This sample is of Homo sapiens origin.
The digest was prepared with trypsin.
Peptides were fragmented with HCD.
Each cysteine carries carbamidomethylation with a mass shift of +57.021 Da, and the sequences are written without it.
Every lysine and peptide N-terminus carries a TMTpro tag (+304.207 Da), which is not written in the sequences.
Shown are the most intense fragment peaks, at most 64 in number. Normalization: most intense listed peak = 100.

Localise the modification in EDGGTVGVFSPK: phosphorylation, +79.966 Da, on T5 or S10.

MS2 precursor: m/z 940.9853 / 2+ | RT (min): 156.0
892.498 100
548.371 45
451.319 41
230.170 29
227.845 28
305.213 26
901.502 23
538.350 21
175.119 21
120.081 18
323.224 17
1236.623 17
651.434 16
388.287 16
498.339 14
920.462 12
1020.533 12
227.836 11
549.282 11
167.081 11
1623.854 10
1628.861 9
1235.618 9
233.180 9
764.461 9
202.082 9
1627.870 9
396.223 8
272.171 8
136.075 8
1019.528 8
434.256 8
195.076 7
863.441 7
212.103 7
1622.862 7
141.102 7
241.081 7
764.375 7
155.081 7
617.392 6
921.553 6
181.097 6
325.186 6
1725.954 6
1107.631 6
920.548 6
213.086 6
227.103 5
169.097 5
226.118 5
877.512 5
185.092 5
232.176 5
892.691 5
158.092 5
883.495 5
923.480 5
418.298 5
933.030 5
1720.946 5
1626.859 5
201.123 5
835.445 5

Checked against b6 at 863.441, b7 at 920.462 and b8 at 1019.528: S10 fits, no fit for T5. Modified at S10: EDGGTVGVFS[Phospho]PK.

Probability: 0.99
Marked peaks: 120.081: imm(F), 305.213: intact tag, 434.256: b1, 451.319: y1, 548.371: y2, 549.282: b2, 617.392: y3-H3PO4, 764.375: b5, 764.461: y4-H3PO4, 835.445: a6, 863.441: b6, 920.462: b7, 920.548: y6-H3PO4, 921.553: y6-H3PO4 iso1, 1019.528: b8, 1235.618: b10-H3PO4